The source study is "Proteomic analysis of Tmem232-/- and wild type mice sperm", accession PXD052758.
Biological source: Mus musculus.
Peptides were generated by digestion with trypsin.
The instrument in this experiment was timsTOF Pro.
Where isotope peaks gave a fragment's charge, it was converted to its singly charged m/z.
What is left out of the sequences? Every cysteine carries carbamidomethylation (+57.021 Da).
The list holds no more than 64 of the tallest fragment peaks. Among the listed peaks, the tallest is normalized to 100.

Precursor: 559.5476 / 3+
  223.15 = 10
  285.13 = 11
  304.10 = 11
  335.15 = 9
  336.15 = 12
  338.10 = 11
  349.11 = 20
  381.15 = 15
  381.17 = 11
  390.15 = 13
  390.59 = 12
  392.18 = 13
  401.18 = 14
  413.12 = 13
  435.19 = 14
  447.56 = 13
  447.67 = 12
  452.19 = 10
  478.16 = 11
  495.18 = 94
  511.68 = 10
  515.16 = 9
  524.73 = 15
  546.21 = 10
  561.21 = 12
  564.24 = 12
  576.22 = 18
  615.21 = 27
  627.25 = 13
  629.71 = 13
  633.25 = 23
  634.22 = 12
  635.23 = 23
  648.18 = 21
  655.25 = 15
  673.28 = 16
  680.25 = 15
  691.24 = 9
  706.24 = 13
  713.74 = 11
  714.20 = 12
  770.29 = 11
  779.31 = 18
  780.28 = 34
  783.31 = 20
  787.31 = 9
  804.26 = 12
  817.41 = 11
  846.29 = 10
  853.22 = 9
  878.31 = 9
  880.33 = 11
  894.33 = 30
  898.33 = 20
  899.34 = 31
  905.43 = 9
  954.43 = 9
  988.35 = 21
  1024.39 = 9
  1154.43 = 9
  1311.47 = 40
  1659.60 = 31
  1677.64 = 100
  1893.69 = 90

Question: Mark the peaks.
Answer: 335.15 y(2), 495.18 y(3), 779.31 y(5), 390.15 y(5)++, 894.33 y(6), 447.67 y(6)++, 576.22 y(8)++, 1311.47 y(9), 770.29 y(11)++, 655.25 b(5), 783.31 b(6), 898.33 b(7), 478.16 y(3)-NH3, 615.21 y(4)-NH3, 880.33 b(7)-H2O, 223.15 a(2), 627.25 a(5)

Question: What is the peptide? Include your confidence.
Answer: HLDCEQDFHCCR
Confidence: 0.99

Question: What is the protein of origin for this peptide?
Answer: WAP four-disulfide core domain 16 (Wfdc16, A2A5H4), residues 69 to 80.

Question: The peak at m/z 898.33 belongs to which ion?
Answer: m/z 898.33 is assigned as b(7), that is, the first 7 residues (HLDCEQD), charge 1+.

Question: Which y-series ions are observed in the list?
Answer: y2, y3, y5, y6, y8, y9 and y11.

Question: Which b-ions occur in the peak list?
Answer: b5, b6 and b7.